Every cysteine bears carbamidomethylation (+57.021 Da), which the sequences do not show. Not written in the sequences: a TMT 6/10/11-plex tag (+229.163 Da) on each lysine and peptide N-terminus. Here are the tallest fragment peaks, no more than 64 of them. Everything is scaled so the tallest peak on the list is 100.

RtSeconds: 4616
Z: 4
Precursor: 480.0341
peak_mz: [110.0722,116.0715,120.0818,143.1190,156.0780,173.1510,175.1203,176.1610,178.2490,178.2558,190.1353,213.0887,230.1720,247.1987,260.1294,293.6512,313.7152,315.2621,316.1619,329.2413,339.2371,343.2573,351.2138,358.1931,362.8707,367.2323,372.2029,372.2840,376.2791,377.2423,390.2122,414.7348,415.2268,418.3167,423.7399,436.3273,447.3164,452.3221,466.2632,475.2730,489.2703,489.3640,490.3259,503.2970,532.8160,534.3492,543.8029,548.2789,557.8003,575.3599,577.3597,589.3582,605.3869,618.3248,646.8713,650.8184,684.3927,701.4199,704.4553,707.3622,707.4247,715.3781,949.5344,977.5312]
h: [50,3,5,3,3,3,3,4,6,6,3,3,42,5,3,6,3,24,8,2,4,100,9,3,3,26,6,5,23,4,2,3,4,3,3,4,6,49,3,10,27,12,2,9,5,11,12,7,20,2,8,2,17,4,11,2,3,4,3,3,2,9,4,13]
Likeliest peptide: RTVDFEHVVASAK
Confidence: very high, 99%
Share of listed intensity explained: 37% | Bonds covered: 8 of 12 | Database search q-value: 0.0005 | Protein's organism: Desulfitobacterium hafniense | Neutral mass: 1916.107 Da
What each peak is: Imm-H at 110.0722; tag ion at 230.1720; b6++ at 489.2703; y1 at 376.2791; b7++ at 557.8003; y4 at 605.3869; b6 at 977.5312; y3 at 534.3492; b4++ at 351.2138; b7+++ at 372.2029; y2 at 447.3164; Imm-F at 120.0818; a6 at 949.5344; b4 at 701.4199; y5 at 704.4553; b4-NH3 at 684.3927

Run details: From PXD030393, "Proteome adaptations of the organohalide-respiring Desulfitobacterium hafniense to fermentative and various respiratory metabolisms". Origin (species): Desulfitobacterium hafniense DCB-2. Peptides were generated by digestion with trypsin. Setup: Orbitrap Fusion Lumos, HCD.